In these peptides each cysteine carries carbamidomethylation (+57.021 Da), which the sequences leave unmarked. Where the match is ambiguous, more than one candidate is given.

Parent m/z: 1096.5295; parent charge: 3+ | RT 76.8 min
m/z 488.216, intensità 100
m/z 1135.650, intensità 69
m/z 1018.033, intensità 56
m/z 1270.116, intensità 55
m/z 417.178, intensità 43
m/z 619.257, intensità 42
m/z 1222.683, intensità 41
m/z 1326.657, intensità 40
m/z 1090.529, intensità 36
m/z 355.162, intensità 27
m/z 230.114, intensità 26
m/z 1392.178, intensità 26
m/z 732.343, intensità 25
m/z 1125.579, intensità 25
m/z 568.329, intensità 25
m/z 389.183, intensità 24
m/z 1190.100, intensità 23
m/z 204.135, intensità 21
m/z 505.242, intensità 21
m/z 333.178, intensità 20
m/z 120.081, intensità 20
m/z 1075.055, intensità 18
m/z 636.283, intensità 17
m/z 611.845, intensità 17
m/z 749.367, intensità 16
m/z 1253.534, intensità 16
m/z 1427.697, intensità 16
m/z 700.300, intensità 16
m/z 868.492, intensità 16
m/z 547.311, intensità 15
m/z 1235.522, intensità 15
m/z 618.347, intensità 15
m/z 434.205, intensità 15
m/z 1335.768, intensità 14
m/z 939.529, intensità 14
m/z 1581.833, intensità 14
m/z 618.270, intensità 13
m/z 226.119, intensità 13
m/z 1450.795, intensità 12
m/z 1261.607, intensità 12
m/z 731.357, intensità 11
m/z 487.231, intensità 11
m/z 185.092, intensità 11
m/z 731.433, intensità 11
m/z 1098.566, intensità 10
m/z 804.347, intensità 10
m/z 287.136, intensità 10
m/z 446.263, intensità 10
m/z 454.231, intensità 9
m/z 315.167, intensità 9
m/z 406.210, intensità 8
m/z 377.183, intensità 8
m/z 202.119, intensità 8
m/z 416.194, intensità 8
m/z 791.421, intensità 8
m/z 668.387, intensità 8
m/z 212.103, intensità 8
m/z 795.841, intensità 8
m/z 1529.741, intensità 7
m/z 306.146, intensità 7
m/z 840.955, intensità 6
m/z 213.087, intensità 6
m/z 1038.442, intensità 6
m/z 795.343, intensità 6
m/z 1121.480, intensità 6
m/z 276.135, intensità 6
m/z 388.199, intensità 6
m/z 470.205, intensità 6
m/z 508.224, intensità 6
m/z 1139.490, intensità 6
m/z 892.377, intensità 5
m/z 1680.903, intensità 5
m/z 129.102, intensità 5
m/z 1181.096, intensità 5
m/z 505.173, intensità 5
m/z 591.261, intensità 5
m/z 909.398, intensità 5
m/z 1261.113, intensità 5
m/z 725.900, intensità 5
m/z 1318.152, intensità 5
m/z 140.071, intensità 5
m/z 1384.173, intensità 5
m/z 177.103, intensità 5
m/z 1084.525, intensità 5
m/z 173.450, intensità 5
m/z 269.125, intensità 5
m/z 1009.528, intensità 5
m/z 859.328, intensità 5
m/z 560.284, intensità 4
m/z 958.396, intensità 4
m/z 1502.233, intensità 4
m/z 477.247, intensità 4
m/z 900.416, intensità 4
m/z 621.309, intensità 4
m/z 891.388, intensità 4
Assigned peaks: immonium F = 120.08, y1-H2O = 129.10, internal SP = 185.09, a2 = 202.12, y2 = 204.14, b2-H2O = 212.10, b2-NH3 = 213.09, internal PQ = 226.12, b2 = 230.11, b3-H2O = 269.13, internal GFA = 276.14, b3 = 287.14, internal TGF = 306.15, y3-H2O = 315.17, y3 = 333.18, internal PQE = 355.16, internal TGFA = 377.18, a4 = 406.21, b4-H2O = 416.19, b4-NH3 = 417.18, b4 = 434.21, y4 = 446.26, internal PQEV = 454.23, a5 = 477.25, b5-H2O = 487.23, b5-NH3 = 488.22, internal CETN = 505.17, b5 = 505.24, y5 = 547.31, y11²⁺ = 568.33, y12²⁺ = 611.85, b6-H2O = 618.27, y6 = 618.35, b6-NH3 = 619.26, b6 = 636.28, y13²⁺ = 668.39, internal PQEVMD = 700.30, y14²⁺ = 725.90, b7-H2O = 731.36, y7 = 731.43, b7-NH3 = 732.34, b7 = 749.37, y15²⁺ = 791.42, y16²⁺ = 840.96, y8 = 868.49, b8-H2O = 891.39, b8-NH3 = 892.38, b8 = 909.40, y9 = 939.53, y19-NH3²⁺ = 1009.53, y19²⁺ = 1018.03, b9 = 1038.44, y20²⁺ = 1075.06, precursor-H2O³⁺ = 1090.53, b10-H2O = 1121.48, y21²⁺ = 1125.58, y11 = 1135.65, b10 = 1139.49, y22-H2O²⁺ = 1181.10, y22²⁺ = 1190.10, y12 = 1222.68, b11-H2O = 1235.52, b11 = 1253.53, y23-H2O²⁺ = 1261.11, y23-NH3²⁺ = 1261.61, y23²⁺ = 1270.12, y24-NH3²⁺ = 1318.15, y24²⁺ = 1326.66, y13 = 1335.77, y25²⁺ = 1392.18, y26²⁺ = 1427.70, y14 = 1450.80, y28²⁺ = 1529.74, y15 = 1581.83, y16 = 1680.90
Call: QTGFAMLCETNPQEVMDLSPVAHLATIEGK (99%)
Molecular formula: C141H227N37O47S3
Backbone bonds with an ion: 24 of 29
Residues whose order the peaks leave open: Q1-T2, P12-E14, P20-V21, G29-K30

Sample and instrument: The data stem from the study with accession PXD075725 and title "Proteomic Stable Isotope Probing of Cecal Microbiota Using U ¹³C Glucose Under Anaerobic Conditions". Sample details: organism: mouse cecal microbiota; treatment: 100% U-13C glucose labelling; medium: deoxygenated M9 medium with 0.3 g/L sodium thioglycolate; setting: anaerobic incubation. The digest was prepared with trypsin. The fragmentation method was HCD, and the measurements were made on Orbitrap Fusion Lumos.